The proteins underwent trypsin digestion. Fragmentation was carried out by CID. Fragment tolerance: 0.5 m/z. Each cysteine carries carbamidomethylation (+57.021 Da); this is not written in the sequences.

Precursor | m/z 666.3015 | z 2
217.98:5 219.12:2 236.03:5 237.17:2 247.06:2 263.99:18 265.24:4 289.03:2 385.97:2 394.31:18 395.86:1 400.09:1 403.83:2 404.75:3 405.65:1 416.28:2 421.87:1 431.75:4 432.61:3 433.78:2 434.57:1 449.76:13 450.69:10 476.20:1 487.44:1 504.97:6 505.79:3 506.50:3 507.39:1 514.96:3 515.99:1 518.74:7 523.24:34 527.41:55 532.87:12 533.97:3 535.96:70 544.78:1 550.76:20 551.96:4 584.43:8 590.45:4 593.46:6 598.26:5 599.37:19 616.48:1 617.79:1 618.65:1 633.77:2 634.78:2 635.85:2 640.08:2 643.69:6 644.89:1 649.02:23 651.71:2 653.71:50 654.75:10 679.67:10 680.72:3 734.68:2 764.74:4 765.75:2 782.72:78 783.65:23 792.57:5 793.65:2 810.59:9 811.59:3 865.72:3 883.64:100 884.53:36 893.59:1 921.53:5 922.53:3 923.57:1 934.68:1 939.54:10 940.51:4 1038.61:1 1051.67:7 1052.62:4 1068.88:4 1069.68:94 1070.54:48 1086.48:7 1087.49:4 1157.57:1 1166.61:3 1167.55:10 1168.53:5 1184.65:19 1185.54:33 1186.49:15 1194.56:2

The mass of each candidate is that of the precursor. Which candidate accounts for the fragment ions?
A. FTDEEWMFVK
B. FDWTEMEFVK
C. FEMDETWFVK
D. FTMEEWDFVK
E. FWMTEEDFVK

Which one? B, FDWTEMEFVK. Matched b and y ions by option: 4 for A, 10 for B, 7 for C, 4 for D and 5 for E.

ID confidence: confident
Peak assignments: 653.71 -> y5 | 782.72 -> y6 | 883.64 -> y7 | 1069.68 -> y8 | 1184.65 -> y9 | 679.67 -> b5 | 810.59 -> b6 | 939.54 -> b7 | 1086.48 -> b8 | 1185.54 -> b9 | 865.72 -> y7-H2O | 1051.67 -> y8-H2O | 1166.61 -> y9-H2O | 792.57 -> b6-H2O | 921.53 -> b7-H2O | 1167.55 -> b9-H2O or y9-NH3 | 654.75 -> y5+i | 680.72 -> b5+i | 783.65 -> y6+i | 793.65 -> b6-H2O+i | 811.59 -> b6+i | 884.53 -> y7+i | 922.53 -> b7-H2O+i | 940.51 -> b7+i | 1070.54 -> y8+i | 1087.49 -> b8+i | 1186.49 -> b9+i